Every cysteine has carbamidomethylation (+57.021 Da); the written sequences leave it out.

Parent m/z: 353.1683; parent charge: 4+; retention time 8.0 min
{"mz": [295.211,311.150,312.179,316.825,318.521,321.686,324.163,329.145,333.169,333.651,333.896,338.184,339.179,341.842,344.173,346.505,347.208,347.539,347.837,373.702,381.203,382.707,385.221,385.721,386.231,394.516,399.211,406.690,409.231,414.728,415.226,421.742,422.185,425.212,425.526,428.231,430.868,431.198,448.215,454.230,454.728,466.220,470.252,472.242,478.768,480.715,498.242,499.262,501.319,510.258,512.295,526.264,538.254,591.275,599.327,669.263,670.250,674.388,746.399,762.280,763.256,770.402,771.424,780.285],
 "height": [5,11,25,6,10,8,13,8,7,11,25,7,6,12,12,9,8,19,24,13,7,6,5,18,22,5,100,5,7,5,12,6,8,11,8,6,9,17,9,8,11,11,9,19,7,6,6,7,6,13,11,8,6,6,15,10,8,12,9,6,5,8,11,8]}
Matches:
1. TQDASHGNSLSHR, 0.99
Mods: none; Calculated monoisotopic mass: 1408.6444 Da; Mass error: -0.2 ppm; Share of listed intensity explained: 25%; Backbone bonds with an ion: 5 of 12; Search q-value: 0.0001; Residues whose order the peaks leave open: T1-S5, H6-N8, H12-R13
Fragment annotation:
312.179 → y2
338.184 → internal LSH
381.203 → y3-18
399.211 → y3
425.212 → internal SLSH
454.230 → y8^2
512.295 → y4
599.327 → y5

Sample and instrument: Peptides were produced with trypsin as the protease. The peptide ions were fragmented by HCD; the mass spectrometer was Orbitrap Exploris 480.